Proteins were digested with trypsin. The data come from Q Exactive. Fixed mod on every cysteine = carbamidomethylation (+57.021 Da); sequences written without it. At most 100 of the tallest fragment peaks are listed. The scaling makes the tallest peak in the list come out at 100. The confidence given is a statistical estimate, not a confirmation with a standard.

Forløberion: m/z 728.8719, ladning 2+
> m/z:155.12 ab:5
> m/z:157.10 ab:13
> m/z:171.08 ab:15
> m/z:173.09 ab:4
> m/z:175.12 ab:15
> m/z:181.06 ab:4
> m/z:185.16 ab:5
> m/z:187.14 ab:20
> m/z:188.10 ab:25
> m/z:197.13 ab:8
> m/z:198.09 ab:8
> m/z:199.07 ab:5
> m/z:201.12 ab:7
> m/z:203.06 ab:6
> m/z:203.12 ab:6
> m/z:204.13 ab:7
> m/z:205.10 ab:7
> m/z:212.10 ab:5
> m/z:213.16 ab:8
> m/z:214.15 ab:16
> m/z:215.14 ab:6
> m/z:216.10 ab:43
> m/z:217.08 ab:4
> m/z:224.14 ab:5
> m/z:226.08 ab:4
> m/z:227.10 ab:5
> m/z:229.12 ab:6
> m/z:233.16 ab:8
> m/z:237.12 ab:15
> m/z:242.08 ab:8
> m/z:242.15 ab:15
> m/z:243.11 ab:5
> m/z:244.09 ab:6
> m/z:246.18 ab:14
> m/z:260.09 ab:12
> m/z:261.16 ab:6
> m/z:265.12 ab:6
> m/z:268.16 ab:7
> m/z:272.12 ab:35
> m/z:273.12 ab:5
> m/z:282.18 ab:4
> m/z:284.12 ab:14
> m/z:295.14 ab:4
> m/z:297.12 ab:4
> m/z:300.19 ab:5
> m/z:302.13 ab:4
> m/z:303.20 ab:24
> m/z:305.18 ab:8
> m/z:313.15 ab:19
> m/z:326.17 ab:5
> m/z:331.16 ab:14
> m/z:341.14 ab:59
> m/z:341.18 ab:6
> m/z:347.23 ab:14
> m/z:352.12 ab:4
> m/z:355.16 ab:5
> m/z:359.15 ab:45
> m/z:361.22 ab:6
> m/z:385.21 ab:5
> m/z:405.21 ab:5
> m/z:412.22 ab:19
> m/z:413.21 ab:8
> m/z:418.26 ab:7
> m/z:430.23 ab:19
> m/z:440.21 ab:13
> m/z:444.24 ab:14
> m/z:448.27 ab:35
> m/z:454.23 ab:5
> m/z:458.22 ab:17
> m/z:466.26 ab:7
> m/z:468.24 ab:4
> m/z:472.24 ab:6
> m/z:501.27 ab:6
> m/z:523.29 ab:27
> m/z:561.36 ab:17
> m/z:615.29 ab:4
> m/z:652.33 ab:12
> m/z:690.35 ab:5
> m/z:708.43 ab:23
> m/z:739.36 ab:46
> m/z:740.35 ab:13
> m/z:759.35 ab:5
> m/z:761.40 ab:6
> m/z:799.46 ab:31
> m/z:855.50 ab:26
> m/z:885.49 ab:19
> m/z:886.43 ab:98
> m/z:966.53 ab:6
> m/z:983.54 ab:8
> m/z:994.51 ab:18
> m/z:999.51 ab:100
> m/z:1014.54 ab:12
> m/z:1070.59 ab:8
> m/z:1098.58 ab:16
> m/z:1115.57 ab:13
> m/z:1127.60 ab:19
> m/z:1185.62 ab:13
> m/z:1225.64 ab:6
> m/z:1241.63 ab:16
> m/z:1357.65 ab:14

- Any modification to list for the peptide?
  The answer is no.

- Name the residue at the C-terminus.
  Lysine [K].

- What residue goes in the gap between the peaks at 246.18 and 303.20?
  Spacing 57.02 -> glycine (G), residue mass 57.02.

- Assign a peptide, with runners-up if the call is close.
  VGDSVIFSEGYGVK [99%]

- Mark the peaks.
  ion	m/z
b2	157.10
internal GDS-H2O	242.08
y2	246.18
internal GDS	260.09
b3	272.12
internal SVI-H2O	282.18
internal DSV-H2O	284.12
internal SVI	300.19
internal DSV	302.13
y3	303.20
a4	331.16
b4-H2O	341.14
b4	359.15
a5	430.23
b5-H2O	440.21
b5	458.22
y4	466.26
y5	523.29
y6	652.33
y7	739.36
y8	886.43
y9	999.51
y10	1098.58
y11	1185.62
y13	1357.65

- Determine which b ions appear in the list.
  b2, b3, b4 and b5.